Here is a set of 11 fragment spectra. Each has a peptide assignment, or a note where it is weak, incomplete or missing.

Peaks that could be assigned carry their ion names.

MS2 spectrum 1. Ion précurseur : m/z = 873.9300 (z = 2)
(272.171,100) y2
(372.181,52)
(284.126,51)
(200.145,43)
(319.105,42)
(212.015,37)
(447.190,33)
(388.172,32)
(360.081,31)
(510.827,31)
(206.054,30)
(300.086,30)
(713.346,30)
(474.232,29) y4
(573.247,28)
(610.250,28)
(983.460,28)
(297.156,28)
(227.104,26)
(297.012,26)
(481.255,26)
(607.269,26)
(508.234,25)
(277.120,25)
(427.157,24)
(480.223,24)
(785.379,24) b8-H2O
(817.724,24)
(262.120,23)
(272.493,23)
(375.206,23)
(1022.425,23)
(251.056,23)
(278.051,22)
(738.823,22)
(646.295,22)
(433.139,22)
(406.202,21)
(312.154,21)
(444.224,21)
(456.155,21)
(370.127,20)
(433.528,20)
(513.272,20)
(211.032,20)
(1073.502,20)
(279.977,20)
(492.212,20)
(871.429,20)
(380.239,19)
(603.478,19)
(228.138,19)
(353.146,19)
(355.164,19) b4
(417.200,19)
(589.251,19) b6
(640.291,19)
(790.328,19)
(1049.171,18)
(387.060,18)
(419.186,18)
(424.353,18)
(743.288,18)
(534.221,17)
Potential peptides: {"AAPDYALTDLIESDPR": "90%"}
Modified residues: none; Molecular formula: C76H119N19O28; Bond coverage: 4 of 15; Source protein: Long-chain-fatty-acid--CoA ligase 2 (FAA2, P39518); Residues the ladder does not order: A1-D4, Y5-A6, L7-E12, S13-D14, P15-R16

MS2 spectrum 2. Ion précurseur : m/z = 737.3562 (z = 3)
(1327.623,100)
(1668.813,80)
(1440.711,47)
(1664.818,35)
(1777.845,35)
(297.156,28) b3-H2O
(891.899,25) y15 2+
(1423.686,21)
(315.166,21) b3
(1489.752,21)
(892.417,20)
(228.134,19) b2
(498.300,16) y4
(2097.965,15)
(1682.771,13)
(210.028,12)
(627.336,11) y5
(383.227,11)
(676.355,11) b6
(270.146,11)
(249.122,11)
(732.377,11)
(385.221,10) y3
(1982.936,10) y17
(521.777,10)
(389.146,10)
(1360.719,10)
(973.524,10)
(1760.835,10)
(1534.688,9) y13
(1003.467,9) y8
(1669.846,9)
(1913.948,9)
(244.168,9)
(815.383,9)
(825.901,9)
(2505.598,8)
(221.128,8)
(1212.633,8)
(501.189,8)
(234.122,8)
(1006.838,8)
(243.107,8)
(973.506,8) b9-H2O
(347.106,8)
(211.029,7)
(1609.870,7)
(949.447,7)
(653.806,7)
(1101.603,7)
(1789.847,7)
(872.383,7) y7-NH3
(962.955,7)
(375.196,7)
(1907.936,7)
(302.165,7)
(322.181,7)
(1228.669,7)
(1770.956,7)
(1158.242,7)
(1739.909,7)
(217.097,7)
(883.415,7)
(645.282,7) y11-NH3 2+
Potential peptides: {"INSITFLDSSENMMEITHK": "90%"}
Modified residues: none; Molecular formula: C94H152N24O33S2; Bond coverage: 8 of 18; Source protein: Methyltransferase OMS1, mitochondrial (OMS1, Q06668); Residues the ladder does not order: I1-N2, T5-F6, L7-E11, N12-M14, T17-K19

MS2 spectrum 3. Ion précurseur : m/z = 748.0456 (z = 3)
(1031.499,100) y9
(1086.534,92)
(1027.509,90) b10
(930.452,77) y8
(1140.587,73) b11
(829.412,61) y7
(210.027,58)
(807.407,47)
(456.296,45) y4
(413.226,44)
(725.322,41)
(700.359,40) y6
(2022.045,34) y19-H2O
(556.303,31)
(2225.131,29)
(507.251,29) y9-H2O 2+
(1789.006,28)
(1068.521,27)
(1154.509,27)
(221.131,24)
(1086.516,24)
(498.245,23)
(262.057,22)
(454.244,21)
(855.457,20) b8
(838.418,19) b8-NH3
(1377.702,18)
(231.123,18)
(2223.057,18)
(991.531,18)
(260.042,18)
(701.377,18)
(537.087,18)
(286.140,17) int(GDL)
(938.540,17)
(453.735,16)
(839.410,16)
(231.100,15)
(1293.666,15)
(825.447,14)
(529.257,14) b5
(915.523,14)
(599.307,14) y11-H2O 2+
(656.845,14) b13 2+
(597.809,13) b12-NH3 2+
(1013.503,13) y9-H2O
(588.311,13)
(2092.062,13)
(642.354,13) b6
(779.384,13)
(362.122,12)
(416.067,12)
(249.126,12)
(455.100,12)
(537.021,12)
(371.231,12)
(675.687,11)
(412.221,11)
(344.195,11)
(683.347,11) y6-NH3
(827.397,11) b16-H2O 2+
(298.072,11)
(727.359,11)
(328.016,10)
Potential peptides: {"SDPTKLNVGDLATTEEDPLAR": "99%"}
Modified residues: none; Molecular formula: C94H156N26O37; Bond coverage: 10 of 20; Source protein: tRNA threonylcarbamoyladenosine dehydratase 2 (TCD2, P36101); Residues the ladder does not order: S1-K5, N7-V8, G9-D10, E16-D17, P18-R21

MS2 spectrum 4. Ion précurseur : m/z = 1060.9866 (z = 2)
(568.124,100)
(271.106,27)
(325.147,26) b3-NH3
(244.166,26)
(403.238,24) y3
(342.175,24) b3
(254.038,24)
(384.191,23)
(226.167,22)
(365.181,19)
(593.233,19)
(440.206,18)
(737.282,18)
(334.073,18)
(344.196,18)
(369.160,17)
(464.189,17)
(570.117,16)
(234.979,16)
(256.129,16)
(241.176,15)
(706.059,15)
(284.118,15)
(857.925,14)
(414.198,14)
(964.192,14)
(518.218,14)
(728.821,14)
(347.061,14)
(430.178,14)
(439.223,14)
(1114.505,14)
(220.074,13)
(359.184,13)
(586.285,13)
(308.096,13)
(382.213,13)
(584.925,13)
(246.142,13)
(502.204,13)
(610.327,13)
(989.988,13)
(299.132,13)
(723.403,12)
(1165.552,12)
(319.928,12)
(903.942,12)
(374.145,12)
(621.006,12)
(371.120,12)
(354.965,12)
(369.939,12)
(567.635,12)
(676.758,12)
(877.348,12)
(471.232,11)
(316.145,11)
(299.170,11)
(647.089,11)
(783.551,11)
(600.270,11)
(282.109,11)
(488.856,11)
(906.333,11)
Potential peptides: {"NNINSNNWLENFEELDR": "60%"}

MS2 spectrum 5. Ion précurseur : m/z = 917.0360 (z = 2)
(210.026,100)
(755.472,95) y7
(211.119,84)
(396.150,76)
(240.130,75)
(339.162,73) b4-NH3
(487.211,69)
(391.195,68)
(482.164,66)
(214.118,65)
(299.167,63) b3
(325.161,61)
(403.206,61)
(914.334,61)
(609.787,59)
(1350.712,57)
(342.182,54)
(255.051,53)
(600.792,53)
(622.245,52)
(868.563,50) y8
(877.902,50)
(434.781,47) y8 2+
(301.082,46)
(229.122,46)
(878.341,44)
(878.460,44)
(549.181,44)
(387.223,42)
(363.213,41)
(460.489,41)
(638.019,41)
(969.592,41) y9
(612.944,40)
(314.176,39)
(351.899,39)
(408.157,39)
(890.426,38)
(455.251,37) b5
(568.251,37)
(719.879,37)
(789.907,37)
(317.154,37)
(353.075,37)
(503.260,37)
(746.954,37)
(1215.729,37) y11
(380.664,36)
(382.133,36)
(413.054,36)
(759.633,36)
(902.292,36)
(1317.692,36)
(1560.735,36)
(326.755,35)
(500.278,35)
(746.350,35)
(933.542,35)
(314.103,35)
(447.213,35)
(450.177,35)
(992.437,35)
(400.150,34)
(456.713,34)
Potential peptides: {"LNAGVYVFTIPIVLASR": "90%"}
Modified residues: none; Molecular formula: C87H141N21O22; Bond coverage: 6 of 16; Source protein: Transcription factor CSR2 (CSR2, Q12734); Residues the ladder does not order: L1-A3, G4-V5, V7-F8, P11-R17

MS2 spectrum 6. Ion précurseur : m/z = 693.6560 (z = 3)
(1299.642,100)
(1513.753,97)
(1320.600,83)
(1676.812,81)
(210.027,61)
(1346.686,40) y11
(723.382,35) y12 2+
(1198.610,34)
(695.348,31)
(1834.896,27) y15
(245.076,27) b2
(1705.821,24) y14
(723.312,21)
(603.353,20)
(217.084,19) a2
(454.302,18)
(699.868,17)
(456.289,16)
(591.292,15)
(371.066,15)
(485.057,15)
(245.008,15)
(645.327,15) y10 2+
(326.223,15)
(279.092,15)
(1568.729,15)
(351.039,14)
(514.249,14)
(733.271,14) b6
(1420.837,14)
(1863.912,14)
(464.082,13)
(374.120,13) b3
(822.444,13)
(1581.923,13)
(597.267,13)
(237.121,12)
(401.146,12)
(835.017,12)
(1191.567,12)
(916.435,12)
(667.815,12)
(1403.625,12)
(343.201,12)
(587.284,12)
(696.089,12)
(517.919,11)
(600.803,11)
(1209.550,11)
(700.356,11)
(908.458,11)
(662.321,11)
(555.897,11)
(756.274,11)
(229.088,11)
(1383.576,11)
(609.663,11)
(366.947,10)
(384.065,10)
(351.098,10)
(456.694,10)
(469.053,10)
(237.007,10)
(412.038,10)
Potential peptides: {"DEEEMVGQFHLENFNLK": "90%"}
Modified residues: none; Molecular formula: C91H135N23O31S; Bond coverage: 5 of 16; Source protein: Required for respiratory growth protein 8, mitochondrial (RRG8, Q06109); Residues the ladder does not order: D1-E2, E4-M5, Q8-K17

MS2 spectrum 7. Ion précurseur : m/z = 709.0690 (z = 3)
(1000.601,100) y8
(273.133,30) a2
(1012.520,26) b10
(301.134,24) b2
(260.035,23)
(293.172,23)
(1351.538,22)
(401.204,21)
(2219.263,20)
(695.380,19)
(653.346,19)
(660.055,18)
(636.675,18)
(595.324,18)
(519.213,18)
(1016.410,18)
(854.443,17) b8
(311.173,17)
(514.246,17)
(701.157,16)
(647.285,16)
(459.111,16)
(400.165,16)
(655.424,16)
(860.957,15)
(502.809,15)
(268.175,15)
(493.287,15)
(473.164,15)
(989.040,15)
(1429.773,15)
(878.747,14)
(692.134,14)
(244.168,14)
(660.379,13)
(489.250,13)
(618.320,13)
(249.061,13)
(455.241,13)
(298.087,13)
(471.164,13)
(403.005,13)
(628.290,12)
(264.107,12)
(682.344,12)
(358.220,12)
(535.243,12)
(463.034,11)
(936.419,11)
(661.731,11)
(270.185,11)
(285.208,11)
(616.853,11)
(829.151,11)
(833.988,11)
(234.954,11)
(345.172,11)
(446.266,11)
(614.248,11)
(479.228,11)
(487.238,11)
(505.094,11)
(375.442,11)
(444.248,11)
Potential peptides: {"NWVGALNVTGLPLNQFILR": "60%"}

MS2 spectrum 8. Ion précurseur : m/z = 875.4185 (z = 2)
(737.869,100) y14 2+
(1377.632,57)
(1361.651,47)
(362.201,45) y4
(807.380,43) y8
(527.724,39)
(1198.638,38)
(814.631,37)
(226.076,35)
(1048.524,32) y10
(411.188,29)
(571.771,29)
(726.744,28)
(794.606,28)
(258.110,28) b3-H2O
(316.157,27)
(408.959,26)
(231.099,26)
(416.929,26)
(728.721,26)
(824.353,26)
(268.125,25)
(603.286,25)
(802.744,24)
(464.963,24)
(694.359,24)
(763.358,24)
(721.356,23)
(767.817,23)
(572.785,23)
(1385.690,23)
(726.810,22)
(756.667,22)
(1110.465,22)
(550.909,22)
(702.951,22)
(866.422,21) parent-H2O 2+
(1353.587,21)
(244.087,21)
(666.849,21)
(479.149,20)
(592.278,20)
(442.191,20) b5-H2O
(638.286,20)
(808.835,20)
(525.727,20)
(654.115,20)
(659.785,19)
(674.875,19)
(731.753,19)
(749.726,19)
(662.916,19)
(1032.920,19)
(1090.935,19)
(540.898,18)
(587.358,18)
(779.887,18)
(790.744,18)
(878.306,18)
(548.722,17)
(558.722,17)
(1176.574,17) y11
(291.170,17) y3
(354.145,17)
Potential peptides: {"SSTPSNQQLNTTEAGSK": "90%"}
Modified residues: none; Molecular formula: C69H116N22O31; Bond coverage: 6 of 16; Source protein: Membrane-anchored lipid-binding protein LAM4 (LAM4, P38800); Residues the ladder does not order: S1-T3, P4-N6, Q8-L9, N10-E13, G15-K17

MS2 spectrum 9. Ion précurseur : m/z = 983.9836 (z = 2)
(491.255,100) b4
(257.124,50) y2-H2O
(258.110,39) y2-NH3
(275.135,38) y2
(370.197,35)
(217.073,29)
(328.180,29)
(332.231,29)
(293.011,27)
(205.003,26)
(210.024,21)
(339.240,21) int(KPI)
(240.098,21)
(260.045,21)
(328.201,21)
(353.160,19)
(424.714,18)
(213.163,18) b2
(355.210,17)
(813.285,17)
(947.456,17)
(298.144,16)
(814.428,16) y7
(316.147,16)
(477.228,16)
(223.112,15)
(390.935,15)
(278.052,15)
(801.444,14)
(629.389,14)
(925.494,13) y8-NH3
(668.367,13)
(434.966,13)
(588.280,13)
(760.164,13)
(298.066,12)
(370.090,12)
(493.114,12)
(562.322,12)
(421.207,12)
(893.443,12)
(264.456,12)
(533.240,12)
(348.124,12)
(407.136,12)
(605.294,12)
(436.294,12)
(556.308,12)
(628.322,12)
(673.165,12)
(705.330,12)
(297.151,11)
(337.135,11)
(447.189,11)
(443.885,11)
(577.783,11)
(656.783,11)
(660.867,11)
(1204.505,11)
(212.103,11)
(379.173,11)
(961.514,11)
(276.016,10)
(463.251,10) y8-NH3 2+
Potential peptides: {"LVYDVC(cam)SGMKPISELQQ": "90%"}
Modified residues: carbamidomethylation on C6; Molecular formula: C85H139N21O28S2; Bond coverage: 4 of 16; Source protein: Small ribosomal subunit protein mS46 (RSM28, Q03430); Residues the ladder does not order: L1-V2, Y3-D4, V5-K10, P11-L15

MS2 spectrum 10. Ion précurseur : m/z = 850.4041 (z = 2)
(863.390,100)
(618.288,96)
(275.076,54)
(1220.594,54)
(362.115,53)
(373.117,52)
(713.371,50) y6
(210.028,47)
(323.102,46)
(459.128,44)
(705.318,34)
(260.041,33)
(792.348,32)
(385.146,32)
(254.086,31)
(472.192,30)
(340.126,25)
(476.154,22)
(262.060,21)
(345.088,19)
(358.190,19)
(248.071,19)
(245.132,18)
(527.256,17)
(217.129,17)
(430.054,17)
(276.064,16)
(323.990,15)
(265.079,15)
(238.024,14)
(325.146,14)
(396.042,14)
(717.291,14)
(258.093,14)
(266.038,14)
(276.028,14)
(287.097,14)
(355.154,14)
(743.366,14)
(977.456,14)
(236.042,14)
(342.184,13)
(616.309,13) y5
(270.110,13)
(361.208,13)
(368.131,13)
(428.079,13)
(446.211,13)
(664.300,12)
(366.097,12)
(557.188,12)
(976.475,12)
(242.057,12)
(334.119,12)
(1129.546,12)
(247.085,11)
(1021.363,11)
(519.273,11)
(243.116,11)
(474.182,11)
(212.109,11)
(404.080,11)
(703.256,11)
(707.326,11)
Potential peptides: {"TEQNVSNVDPASPWR": "60%"}

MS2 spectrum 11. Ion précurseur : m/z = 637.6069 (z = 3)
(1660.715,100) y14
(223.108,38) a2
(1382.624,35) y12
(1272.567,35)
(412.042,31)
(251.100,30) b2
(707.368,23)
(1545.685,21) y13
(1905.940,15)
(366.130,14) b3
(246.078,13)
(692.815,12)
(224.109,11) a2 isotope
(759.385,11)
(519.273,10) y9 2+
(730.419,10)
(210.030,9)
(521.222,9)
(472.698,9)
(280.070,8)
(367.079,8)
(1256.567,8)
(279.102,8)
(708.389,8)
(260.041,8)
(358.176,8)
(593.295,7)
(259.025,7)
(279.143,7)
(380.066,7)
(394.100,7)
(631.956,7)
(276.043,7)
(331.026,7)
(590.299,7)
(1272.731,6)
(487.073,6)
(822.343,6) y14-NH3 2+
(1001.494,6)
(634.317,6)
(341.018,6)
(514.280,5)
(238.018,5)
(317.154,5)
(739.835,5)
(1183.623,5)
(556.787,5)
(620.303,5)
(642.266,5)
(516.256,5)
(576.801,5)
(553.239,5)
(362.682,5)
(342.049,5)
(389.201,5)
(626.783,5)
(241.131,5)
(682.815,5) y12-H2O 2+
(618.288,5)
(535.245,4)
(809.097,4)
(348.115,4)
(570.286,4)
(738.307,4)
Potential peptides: {"SYDYDDDSEISFRGNK": "90%"}
Modified residues: none; Molecular formula: C81H115N21O33; Bond coverage: 4 of 15; Source protein: ATP-dependent RNA helicase MSS116, mitochondrial (MSS116, P15424); Residues the ladder does not order: S1-Y2, S8-K16

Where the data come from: Sample from Saccharomyces cerevisiae. The protein sample was treated with trypsin for digestion. MS used: impact II. The peak lists were processed by MaxQuant, which moves fragments of known charge to their 1+ m/z.